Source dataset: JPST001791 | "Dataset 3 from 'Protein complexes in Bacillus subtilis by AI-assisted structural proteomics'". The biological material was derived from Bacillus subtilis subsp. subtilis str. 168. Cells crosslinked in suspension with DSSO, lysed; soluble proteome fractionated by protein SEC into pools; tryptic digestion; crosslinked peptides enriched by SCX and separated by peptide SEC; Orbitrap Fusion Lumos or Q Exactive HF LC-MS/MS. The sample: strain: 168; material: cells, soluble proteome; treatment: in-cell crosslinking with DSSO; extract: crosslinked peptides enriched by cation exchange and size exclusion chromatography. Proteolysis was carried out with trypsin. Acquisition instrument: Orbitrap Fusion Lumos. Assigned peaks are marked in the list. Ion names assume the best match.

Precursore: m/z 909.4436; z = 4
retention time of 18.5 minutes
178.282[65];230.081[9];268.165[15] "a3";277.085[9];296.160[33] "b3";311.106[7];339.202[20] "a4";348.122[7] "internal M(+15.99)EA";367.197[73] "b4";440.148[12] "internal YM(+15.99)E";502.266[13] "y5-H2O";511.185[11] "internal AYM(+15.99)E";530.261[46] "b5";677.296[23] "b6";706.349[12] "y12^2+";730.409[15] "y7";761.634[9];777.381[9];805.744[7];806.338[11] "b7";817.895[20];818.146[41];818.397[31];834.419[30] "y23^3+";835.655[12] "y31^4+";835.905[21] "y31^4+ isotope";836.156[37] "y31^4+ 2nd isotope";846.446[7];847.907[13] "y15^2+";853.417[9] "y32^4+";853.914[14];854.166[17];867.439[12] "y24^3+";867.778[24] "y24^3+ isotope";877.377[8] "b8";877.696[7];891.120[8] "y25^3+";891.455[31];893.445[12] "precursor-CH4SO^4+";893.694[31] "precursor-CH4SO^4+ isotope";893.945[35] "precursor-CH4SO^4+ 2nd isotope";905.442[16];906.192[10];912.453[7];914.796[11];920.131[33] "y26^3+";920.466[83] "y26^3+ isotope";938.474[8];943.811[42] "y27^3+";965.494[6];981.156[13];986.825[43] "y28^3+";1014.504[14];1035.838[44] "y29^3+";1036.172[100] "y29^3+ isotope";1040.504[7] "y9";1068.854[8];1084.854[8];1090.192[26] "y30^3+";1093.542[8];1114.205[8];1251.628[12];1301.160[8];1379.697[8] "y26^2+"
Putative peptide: (-17.03)-QLAAYM(+15.99)EASAVSGGHQVLKPADKQDM(+15.99)YPLSSAQK (0.90)
Formula: C157H248N42O53S2; Monoisotopic mass: 3633.7443 Da; Matched intensity: 69%; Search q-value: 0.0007; Taxon: Bacillus subtilis; Precursor neutral mass: 3633.745 Da; Order not shown by the fragments: Q1-L2, S12-K19, P20-D22, K23-D25, M26-Y27, P28-K34